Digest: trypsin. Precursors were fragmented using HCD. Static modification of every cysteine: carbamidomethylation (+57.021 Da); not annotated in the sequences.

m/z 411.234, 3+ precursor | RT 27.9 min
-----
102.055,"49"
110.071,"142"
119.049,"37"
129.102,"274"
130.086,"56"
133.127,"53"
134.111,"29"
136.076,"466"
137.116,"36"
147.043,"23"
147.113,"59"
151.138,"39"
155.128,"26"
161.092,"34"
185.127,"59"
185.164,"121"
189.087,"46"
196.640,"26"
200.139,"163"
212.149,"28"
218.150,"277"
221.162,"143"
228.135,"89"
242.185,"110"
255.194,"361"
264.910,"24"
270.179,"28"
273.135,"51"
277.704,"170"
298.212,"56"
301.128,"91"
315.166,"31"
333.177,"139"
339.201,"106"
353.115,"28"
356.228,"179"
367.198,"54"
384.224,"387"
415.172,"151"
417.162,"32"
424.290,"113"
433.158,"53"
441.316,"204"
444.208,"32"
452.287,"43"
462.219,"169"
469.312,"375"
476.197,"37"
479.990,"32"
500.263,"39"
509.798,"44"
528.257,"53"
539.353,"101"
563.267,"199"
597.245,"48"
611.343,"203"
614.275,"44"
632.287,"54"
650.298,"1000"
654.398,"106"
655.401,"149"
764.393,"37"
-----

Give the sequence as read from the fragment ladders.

Neutral mass 1230.680 Da (precursor m/z 411.234, 3+).

The y-ion series, read from the C-terminus, with a start of 19.018 (water plus a proton):
y1 147.113: +128.095 = K
y2 218.150: +71.037 = A
y3 333.177: +115.027 = D
y4 462.219: +129.042 = E
y5 563.267: +101.048 = T
y6 650.298: +87.031 = S
Interval from the last y ion to the full peptide (MH+): 581.39 = a gap (residues unknown)

b series, read from the N-terminus, beginning at a proton (1.007):
b2 242.185: +241.178 = possibly K + L/I
b3 356.228: +114.043 = N
b4 469.312: +113.084 = L/I

From b 469.312, y 650.298 and the neutral mass: 113.08 = L/I

Together the steps give [241.178]NLLSTEDAK, with each open stretch written as its mass. L stands for leucine or isoleucine, which have the same mass.

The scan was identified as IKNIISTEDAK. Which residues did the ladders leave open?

IK weighs 241.179, for the gap of 241.178.
Calculated mass 1230.682 Da; observed 1230.680 Da.

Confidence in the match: very high
Peak labels: 102.055 immonium E | 129.102 y1-H2O+ | 130.086 y1-NH3+ | 147.113 y1+ | 200.139 y2-H2O+ | 218.150 y2+ | 242.185 b2+ | 273.135 y5-H2O++ | 315.166 y3-H2O+ | 333.177 y3+ | 339.201 b3-NH3+ | 356.228 b3+ | 417.162 internal TEDA | 433.158 internal STED | 441.316 a4+ | 444.208 y4-H2O+ | 452.287 b4-NH3+ | 462.219 y4+ | 469.312 b4+ | 563.267 y5+ | 632.287 y6-H2O+ | 650.298 y6+